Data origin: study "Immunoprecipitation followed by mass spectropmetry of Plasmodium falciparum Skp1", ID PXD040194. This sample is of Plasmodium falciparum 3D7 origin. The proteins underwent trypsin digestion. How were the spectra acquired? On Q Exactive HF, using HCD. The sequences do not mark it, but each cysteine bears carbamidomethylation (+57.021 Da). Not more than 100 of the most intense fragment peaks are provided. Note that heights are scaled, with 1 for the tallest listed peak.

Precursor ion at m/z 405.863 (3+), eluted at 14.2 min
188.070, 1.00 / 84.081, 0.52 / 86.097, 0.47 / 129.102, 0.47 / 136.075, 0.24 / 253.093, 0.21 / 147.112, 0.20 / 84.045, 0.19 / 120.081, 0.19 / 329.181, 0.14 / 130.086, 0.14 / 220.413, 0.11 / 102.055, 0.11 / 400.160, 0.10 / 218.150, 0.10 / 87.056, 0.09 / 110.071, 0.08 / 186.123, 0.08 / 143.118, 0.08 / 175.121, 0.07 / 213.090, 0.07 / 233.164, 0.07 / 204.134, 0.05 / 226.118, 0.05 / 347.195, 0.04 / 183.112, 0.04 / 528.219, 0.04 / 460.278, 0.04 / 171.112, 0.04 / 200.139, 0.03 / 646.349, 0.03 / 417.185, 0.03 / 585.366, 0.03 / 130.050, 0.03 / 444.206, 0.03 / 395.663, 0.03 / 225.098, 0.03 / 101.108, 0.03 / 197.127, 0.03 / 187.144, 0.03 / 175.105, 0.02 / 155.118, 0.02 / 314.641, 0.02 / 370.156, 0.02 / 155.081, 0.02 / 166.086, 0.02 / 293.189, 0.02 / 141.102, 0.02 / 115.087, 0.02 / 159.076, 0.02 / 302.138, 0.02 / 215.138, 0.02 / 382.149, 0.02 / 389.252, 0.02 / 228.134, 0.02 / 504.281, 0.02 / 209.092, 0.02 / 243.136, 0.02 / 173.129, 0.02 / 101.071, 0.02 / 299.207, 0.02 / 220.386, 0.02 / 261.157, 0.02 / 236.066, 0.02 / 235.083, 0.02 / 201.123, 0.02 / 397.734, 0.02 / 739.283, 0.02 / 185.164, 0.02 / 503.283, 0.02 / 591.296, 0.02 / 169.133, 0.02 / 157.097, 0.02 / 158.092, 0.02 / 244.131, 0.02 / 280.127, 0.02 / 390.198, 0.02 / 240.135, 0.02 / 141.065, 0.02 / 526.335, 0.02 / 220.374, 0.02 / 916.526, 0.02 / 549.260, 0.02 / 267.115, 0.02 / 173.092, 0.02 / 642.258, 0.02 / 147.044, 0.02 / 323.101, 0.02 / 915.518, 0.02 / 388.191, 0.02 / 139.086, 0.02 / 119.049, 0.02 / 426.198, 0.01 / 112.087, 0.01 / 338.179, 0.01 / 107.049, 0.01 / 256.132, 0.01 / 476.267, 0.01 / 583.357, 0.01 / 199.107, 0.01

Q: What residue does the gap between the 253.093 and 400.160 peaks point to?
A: The residue matching the gap of 147.067 is phenylalanine (F), residue mass 147.068.

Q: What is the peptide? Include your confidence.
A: DHFQNNIEAK
Probability correct: 99%

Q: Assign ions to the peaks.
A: y1 +K at 147.112 | y2 +A at 218.150 | y3 +E at 347.195 | y4 +I at 460.278 | b2 +DH at 253.093 | b3 +F at 400.160 | b4 +Q at 528.219 | b5 +N at 642.258 | y1-H2O at 129.102 | y1-NH3 at 130.086 | y2-H2O at 200.139 | y2-NH3 at 201.123 | y3-H2O at 329.181 | b2-H2O at 235.083 | b3-H2O at 382.149 | b6-NH3 at 739.283 | a2 at 225.098 | immonium E-H2O at 84.045 | immonium K-NH3 at 84.081 | immonium L/I at 86.097 | immonium N at 87.056 | immonium Q at 101.071 | immonium K at 101.108 | immonium E at 102.055 | immonium H at 110.071 | immonium F at 120.081

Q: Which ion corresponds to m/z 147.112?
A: The signal at m/z 147.112 is annotated y1: the last residue (K), charge 1+.

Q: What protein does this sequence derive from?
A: tyrosine--tRNA ligase (PF3D7_0807900, Q8IAR7), residues 351 to 360.

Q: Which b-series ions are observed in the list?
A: b2, b3, b4 and b5.

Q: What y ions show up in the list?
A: y1, y2, y3 and y4.